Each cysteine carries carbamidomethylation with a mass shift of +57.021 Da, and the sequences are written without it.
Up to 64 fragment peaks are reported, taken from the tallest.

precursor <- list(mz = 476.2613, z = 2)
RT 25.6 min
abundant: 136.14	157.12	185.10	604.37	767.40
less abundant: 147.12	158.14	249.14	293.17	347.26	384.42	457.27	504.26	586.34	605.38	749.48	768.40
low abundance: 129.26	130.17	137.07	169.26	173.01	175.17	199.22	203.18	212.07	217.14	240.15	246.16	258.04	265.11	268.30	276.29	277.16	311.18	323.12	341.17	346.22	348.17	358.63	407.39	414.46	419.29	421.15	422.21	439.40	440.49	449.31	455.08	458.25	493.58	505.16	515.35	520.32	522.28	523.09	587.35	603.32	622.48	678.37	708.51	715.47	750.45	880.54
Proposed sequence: ALYEQTVK (99%)
Formula: C43H70N10O14
Monoisotopic mass: 950.5073 Da
Mass error: +0.8 ppm
Cleavages seen: 5 of 7
Stretches of unproven order: A1-L2, E4-Q5
Fragment ions: 157.12 (a2), 767.40 (y6), 136.14 (Imm-Y), 604.37 (y5), 185.10 (b2), 768.40 (y6 iso1), 384.42 (y6(2+)), 147.12 (y1), 347.26 (y3), 586.34 (y5-H2O), 749.48 (y6-H2O), 457.27 (y4-H2O), 678.37 (a6), 246.16 (y2)

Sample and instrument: This sample is of Methylorubrum extorquens PA1 origin. The sample: strain: PA1; material: bacterial cells. Proteolysis was carried out with trypsin. Tandem mass spectra were obtained on Orbitrap Fusion by means of HCD fragmentation. Low-resolution MS/MS; allow 0.5 m/z on fragment masses.